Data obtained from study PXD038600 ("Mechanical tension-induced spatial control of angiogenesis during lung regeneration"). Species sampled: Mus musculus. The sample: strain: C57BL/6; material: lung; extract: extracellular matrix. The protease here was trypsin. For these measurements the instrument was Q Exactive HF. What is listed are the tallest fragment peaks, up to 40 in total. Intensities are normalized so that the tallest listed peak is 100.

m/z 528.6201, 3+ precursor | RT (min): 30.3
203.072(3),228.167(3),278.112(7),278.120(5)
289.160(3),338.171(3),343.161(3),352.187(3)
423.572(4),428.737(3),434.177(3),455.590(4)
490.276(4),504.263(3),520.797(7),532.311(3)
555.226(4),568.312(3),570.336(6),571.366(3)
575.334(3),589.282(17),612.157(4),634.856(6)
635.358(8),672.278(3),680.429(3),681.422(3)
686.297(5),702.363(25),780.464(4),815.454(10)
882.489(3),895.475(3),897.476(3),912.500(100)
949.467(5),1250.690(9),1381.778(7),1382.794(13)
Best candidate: DSLEVKPILNHYR [0.99]
Modifications: none
Molecular formula: C71H114N20O21
Precursor mass error: -5.2 ppm
Share of listed intensity explained: 68%
Backbone bonds with an ion: 9 of 12
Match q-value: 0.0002
Source protein: Integrin alpha-8 (Itga8, A2ARA8)
Organism: Mus musculus
Neutral mass: 1582.838 Da
Assignments:
203.072(3) (?),228.167(3) (internal VK),278.112(7) (?),278.120(5) (?)
289.160(3) (?),338.171(3) (?),343.161(3) (?),352.187(3) (?)
423.572(4) (y10+++),428.737(3) (?),434.177(3) (?),455.590(4) (?)
490.276(4) (y12+++),504.263(3) (?),520.797(7) (y8++),532.311(3) (?)
555.226(4) (?),568.312(3) (?),570.336(6) (y9++),571.366(3) (?)
575.334(3) (?),589.282(17) (y4),612.157(4) (?),634.856(6) (y10++)
635.358(8) (y10++ iso1),672.278(3) (?),680.429(3) (?),681.422(3) (?)
686.297(5) (?),702.363(25) (y5),780.464(4) (?),815.454(10) (y6)
882.489(3) (b8),895.475(3) (y7-NH3),897.476(3) (?),912.500(100) (y7)
949.467(5) (?),1250.690(9) (y10-H2O),1381.778(7) (y11),1382.794(13) (?)